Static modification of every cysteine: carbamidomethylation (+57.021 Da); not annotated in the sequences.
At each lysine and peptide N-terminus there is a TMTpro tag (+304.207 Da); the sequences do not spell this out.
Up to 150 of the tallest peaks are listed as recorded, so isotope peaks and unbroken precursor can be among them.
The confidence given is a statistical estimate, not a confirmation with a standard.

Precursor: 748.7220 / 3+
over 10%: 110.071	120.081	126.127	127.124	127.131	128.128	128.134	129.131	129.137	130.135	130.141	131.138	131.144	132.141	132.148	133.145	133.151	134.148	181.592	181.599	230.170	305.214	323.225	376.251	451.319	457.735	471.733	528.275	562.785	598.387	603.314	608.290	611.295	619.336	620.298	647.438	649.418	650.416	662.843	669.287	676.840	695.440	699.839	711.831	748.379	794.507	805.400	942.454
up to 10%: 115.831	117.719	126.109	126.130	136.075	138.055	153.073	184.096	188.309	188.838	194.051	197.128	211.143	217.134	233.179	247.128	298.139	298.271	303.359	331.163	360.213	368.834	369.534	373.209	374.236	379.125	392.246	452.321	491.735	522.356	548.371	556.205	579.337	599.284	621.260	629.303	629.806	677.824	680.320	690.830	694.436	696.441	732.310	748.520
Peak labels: 451.319 -> y1 +K, 598.387 -> y2 +F, 695.440 -> y3 +P, 794.507 -> y4 +V, 376.251 -> b1 +A, 619.336 -> b3 +QD, 805.400 -> b5 +EG, 942.454 -> b6 +H, 471.733 -> b6++, 528.275 -> b7++ +L, 669.287 -> b9++ +S(+79.97)D, 562.785 -> b8-H3PO4++, 620.298 -> b9-H3PO4++, 676.840 -> b10-H3PO4++, 197.128 -> internal VP, 110.071 -> Imm-H, 120.081 -> Imm-F, 305.214 -> intact tag, 126.127 -> reporter ion, 126.130 -> reporter ion, 127.124 -> reporter ion, 127.131 -> reporter ion, 128.128 -> reporter ion, 128.134 -> reporter ion, 129.131 -> reporter ion, 129.137 -> reporter ion, 130.135 -> reporter ion, 130.141 -> reporter ion, 131.138 -> reporter ion, 131.144 -> reporter ion, 132.141 -> reporter ion, 132.148 -> reporter ion, 133.145 -> reporter ion, 133.151 -> reporter ion, 134.148 -> reporter ion, 452.321 -> y1 M+1, 696.441 -> y3 M+1
Sequence: AQDEGHLS(+79.97)DIVPFK
P(correct): 99%
Mods: phosphorylation on S8 | Calculated monoisotopic mass: 2243.1484 Da | Mass error: -1.9 ppm | Matched intensity: 67% | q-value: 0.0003 | From protein: Trifunctional enzyme subunit beta, mitochondrial (Hadhb, Q99JY0) | Observed mass: 2243.144 Da | Order not fixed by the main ion series: Q2-D3, E4-G5, S8-D9

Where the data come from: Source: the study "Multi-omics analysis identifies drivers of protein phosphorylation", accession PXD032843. The biological material was derived from Mus musculus. Conditions of this sample: strain: Collaborative Cross strains (mixed in multiplex); material: heart; treatment: fasted 6 hours; extract: Fe-NTA phosphopeptide enrichment; multiplexed samples: male and female mice of 58 Collaborative Cross strains plus pooled reference. Enzyme used for proteolysis: trypsin. The data were collected using HCD fragmentation.